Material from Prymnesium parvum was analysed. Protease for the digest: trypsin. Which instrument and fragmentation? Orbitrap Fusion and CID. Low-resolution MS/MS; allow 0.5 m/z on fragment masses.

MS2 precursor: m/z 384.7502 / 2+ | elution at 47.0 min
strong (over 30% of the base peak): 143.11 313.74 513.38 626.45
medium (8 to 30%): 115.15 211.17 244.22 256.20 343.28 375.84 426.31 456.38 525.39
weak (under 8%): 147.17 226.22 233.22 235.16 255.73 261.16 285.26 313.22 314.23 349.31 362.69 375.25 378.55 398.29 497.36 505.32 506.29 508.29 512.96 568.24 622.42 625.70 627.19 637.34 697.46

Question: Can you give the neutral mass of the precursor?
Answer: 767.486 Da, obtained as 2 × (m/z − 1.00728).

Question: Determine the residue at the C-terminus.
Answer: The residue is lysine (K).

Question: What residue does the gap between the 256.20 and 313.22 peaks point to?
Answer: The residue matching the gap of 57.02 is glycine (G), residue mass 57.02.

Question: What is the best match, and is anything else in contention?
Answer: AALGIVPK (0.99)

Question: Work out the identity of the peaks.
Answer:
147.17 y1 +K
244.22 y2 +P
343.28 y3 +V
456.38 y4 +I
513.38 y5 +G
626.45 y6 +L
313.74 y6^2+
697.46 y7 +A
349.31 y7^2+
143.11 b2 +AA
256.20 b3 +L
313.22 b4 +G
426.31 b5 +I
525.39 b6 +V
622.42 b7 +P
115.15 a2
398.29 a5
375.84 prec-H2O^2+

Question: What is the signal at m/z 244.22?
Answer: It is y2 at m/z 244.22: the last 2 residues (PK), charge 1+.

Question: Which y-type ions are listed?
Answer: y1, y2, y3, y4, y5, y6 and y7.